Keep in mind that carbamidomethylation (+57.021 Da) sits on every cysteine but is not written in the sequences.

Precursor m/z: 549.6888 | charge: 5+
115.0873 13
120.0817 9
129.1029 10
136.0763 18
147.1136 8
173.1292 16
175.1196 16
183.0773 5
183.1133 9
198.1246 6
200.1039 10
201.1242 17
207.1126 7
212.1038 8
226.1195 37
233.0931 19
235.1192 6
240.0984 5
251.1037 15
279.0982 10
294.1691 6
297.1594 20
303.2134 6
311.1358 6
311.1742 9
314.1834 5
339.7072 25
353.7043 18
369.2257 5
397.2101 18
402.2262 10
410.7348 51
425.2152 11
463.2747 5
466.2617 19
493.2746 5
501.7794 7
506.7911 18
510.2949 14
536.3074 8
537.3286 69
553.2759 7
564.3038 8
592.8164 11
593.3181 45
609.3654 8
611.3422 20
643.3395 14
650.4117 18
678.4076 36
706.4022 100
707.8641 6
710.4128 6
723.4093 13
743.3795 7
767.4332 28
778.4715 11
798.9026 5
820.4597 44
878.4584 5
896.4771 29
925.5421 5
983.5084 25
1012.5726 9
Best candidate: [+43.0058]-AYNSLSSEVILENGKLSEGVTISYK (confidence 0.90)
Chemical formula: C120H194N30O43
Precursor error: +5.8 ppm
Intensity explained: 17%
Backbone bonds with an ion: 8 of 24
Species: Homo sapiens
Fragment assignments:
129.10: y1-H2O
136.08: immonium Y
147.11: y1
397.21: y3
510.29: y4
611.34: y5
710.41: y6
767.43: y7
878.46: y8-H2O
896.48: y8
983.51: y9

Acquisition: This sample is of Homo sapiens origin. How were the ions fragmented? By HCD.